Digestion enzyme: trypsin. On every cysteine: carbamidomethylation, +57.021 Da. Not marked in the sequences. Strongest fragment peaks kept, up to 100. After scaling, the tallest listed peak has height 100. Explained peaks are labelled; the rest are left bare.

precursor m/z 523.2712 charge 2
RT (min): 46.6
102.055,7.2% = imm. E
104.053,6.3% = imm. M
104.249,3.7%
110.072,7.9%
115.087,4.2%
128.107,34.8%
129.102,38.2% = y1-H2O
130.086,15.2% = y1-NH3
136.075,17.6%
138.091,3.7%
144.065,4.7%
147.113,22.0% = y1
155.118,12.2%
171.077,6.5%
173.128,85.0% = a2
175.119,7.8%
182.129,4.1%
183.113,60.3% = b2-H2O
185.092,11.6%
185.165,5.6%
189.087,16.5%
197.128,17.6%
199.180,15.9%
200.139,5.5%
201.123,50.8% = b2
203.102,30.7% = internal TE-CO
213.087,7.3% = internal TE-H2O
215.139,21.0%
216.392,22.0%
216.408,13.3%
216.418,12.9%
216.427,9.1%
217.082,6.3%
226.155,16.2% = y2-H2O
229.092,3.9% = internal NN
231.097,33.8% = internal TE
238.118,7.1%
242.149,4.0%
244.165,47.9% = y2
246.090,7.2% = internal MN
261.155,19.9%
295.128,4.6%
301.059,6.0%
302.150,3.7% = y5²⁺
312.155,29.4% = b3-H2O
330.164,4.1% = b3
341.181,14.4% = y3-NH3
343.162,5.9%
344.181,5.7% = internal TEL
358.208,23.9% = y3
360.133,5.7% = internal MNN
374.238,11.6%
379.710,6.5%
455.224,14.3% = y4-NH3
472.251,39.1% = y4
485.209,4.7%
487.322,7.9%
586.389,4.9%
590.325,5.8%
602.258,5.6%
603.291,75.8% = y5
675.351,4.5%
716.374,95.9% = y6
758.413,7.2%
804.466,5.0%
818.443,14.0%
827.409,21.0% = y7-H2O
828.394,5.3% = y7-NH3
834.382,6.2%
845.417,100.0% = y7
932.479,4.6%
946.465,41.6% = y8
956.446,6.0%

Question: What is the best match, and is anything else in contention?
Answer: VTELMNNPK [confident]